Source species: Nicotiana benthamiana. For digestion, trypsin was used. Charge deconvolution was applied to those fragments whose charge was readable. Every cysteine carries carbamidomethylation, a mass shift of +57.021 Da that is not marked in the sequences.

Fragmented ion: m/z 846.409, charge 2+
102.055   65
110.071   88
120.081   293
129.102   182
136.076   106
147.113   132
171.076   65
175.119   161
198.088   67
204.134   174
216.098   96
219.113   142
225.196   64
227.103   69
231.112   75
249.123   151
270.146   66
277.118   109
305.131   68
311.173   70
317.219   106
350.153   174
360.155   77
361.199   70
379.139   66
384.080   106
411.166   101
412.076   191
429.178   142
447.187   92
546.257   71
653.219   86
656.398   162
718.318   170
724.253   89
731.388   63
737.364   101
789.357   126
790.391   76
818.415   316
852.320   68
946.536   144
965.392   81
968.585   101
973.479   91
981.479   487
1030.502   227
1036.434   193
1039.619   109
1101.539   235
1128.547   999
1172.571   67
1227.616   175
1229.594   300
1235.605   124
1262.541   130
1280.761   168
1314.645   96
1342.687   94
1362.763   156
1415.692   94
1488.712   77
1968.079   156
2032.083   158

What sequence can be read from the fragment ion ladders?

Neutral precursor mass: 1690.803 Da, from m/z 846.409 at charge 2+.

With water plus a proton (19.018) as the starting point, the y ladder from the C-terminus reads:
y1 175.119: +156.101 = R
y2 361.199: +186.080 = W
y(n) 731.388: +370.189 = a gap that this step does not resolve
y(n) 818.415: +87.027 = S
y(n) 981.479: +163.064 = Y
y(n) 1128.547: +147.068 = F
y(n) 1227.616: +99.069 = V
y(n) 1314.645: +87.029 = S
y(n) 1415.692: +101.047 = T
Intact peptide (MH+) less the final y ion: 276.12 = a gap that fits E + F (order open)

Together the steps give [gap 276.12]TSVFYS[gap 370.189]WR, with each open stretch written as its mass.

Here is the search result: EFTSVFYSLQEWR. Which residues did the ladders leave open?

The gap of 276.12 is EF, calculated 276.111.
The gap of 370.189 is LQE, calculated 370.185.
Its calculated mass is 1690.799 Da, and the precursor gives 1690.803.

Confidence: 0.99
Fragment assignments: 102.055 -> a1, 120.081 -> immonium F, 136.076 -> immonium Y, 175.119 -> y1, 249.123 -> a2, 277.118 -> b2, 360.155 -> b3-H2O, 361.199 -> y2, 447.187 -> b4-H2O, 546.257 -> b5-H2O, 731.388 -> y5, 818.415 -> y6, 981.479 -> y7, 1128.547 -> y8, 1227.616 -> y9, 1314.645 -> y10, 1415.692 -> y11